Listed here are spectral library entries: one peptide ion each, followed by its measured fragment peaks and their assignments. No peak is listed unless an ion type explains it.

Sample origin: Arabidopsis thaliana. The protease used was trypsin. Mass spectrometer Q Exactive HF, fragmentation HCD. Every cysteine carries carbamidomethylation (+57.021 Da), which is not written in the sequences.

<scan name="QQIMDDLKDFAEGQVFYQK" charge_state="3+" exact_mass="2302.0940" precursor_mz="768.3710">
<msms>
<p mass_to_charge="102.056" relInt="189" label="imm E"/>
<p mass_to_charge="120.081" relInt="776" label="imm F"/>
<p mass_to_charge="129.103" relInt="999" label="y1-H2O"/>
<p mass_to_charge="136.075" relInt="683" label="imm Y"/>
<p mass_to_charge="147.113" relInt="341" label="y1"/>
<p mass_to_charge="239.114" relInt="310" label="b2-H2O"/>
<p mass_to_charge="240.097" relInt="225" label="b2-NH3"/>
<p mass_to_charge="257.128" relInt="212" label="b2"/>
<p mass_to_charge="257.161" relInt="246" label="y2-H2O"/>
<p mass_to_charge="258.144" relInt="273" label="y2-NH3"/>
<p mass_to_charge="353.181" relInt="786" label="b3-NH3"/>
<p mass_to_charge="585.306" relInt="940" label="y4"/>
<p mass_to_charge="616.264" relInt="199" label="b5"/>
<p mass_to_charge="713.292" relInt="305" label="b6-H2O"/>
<p mass_to_charge="762.707" relInt="694" label="precursor-NH3+++"/>
<p mass_to_charge="786.904" relInt="304" label="y13++"/>
<p mass_to_charge="826.376" relInt="290" label="b7-H2O"/>
<p mass_to_charge="844.409" relInt="243" label="y14++"/>
<p mass_to_charge="869.448" relInt="696" label="y7"/>
<p mass_to_charge="998.503" relInt="400" label="y8"/>
<p mass_to_charge="1069.531" relInt="303" label="y9"/>
<p mass_to_charge="1331.625" relInt="231" label="y11"/>
</msms>
</scan>
Estimated confidence: very strong, 99%

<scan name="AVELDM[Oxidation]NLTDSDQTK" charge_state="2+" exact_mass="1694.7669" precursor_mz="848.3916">
<msms>
<p mass_to_charge="143.118" relInt="599" label="a2"/>
<p mass_to_charge="147.113" relInt="85" label="y1"/>
<p mass_to_charge="171.113" relInt="774" label="b2"/>
<p mass_to_charge="215.141" relInt="83" label="internal LT"/>
<p mass_to_charge="248.161" relInt="126" label="y2"/>
<p mass_to_charge="263.069" relInt="86" label="internal DM[Oxidation]"/>
<p mass_to_charge="300.156" relInt="859" label="b3"/>
<p mass_to_charge="376.157" relInt="68" label="internal LDM[Oxidation]"/>
<p mass_to_charge="376.215" relInt="74" label="y3"/>
<p mass_to_charge="413.240" relInt="118" label="b4"/>
<p mass_to_charge="491.249" relInt="86" label="y4"/>
<p mass_to_charge="578.280" relInt="339" label="y5"/>
<p mass_to_charge="693.306" relInt="419" label="y6"/>
<p mass_to_charge="794.356" relInt="999" label="y7"/>
<p mass_to_charge="839.879" relInt="110" label="precursor-NH3++"/>
<p mass_to_charge="907.439" relInt="264" label="y8"/>
<p mass_to_charge="1021.479" relInt="149" label="y9"/>
<p mass_to_charge="1168.516" relInt="163" label="y10"/>
<p mass_to_charge="1219.552" relInt="98" label="y11-CH4SO"/>
<p mass_to_charge="1283.550" relInt="531" label="y11"/>
</msms>
</scan>
Estimated confidence: very strong, 99%

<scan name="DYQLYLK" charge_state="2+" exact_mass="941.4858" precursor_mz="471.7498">
<msms>
<p mass_to_charge="101.071" relInt="76" label="imm Q"/>
<p mass_to_charge="129.103" relInt="134" label="y1-H2O"/>
<p mass_to_charge="130.086" relInt="117" label="y1-NH3"/>
<p mass_to_charge="136.076" relInt="308" label="imm Y"/>
<p mass_to_charge="147.113" relInt="200" label="y1"/>
<p mass_to_charge="242.150" relInt="25" label="internal QL"/>
<p mass_to_charge="249.159" relInt="33" label="internal LY-CO"/>
<p mass_to_charge="251.103" relInt="999" label="a2"/>
<p mass_to_charge="260.197" relInt="183" label="y2"/>
<p mass_to_charge="261.088" relInt="22" label="b2-H2O"/>
<p mass_to_charge="277.155" relInt="78" label="internal LY"/>
<p mass_to_charge="279.097" relInt="85" label="b2"/>
<p mass_to_charge="405.213" relInt="95" label="internal YQL"/>
<p mass_to_charge="405.722" relInt="26" label="y6-NH3++"/>
<p mass_to_charge="407.154" relInt="34" label="b3"/>
<p mass_to_charge="423.260" relInt="123" label="y3"/>
<p mass_to_charge="518.294" relInt="25" label="internal QLYL"/>
<p mass_to_charge="536.344" relInt="190" label="y4"/>
<p mass_to_charge="647.374" relInt="234" label="y5-NH3"/>
<p mass_to_charge="664.404" relInt="248" label="y5"/>
</msms>
</scan>
Estimated confidence: very strong, 99%